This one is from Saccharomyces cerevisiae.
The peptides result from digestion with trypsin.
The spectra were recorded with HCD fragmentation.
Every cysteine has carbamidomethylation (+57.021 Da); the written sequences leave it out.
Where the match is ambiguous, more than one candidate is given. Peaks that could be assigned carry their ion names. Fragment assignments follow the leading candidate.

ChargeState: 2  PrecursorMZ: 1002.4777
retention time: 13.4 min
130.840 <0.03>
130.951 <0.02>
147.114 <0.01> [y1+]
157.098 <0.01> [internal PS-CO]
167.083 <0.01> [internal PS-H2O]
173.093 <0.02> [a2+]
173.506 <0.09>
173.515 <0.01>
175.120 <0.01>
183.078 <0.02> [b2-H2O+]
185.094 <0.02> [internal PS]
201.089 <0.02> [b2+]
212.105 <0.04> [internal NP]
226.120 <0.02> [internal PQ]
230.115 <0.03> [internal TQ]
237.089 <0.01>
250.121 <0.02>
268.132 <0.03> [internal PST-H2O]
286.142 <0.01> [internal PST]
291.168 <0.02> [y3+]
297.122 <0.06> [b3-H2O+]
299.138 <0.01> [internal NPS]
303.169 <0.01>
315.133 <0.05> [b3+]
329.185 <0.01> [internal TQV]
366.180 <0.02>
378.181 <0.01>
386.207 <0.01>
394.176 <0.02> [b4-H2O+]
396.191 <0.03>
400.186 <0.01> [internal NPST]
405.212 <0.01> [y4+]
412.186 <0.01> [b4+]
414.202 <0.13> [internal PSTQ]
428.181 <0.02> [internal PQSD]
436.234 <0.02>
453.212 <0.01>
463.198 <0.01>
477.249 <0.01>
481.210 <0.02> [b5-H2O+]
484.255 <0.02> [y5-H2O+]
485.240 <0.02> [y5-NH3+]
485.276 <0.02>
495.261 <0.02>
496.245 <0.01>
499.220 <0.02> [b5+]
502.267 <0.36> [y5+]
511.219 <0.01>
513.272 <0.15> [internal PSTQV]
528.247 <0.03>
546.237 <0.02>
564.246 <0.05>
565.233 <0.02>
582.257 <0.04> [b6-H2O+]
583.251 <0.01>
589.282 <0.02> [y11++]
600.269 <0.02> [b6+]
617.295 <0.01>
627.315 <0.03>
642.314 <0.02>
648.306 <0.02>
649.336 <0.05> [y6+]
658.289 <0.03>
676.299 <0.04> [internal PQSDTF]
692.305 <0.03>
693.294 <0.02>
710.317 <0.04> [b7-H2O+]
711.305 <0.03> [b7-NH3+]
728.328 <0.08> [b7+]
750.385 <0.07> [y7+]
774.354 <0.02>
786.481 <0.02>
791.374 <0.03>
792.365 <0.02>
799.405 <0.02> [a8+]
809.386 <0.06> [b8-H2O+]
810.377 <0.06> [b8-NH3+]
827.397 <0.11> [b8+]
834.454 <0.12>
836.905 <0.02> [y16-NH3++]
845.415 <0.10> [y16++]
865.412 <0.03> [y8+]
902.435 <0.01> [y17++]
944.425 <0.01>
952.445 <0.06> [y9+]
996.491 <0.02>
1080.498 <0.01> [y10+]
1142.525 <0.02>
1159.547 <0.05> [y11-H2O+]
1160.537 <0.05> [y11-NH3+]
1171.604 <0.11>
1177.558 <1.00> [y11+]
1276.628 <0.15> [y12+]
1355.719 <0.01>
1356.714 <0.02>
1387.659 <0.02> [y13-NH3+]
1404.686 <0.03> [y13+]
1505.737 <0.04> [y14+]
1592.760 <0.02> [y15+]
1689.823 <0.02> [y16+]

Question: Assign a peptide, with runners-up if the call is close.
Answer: EANPSTQVPQSDTFPNGSK
Reliability: almost certain, 99%

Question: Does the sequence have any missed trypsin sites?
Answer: None.

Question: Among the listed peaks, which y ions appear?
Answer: y1, y3, y4, y5, y6, y7, y8, y9, y10, y11, y12, y13, y14, y15, y16 and y17.

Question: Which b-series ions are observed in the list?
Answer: b2, b3, b4, b5, b6, b7 and b8.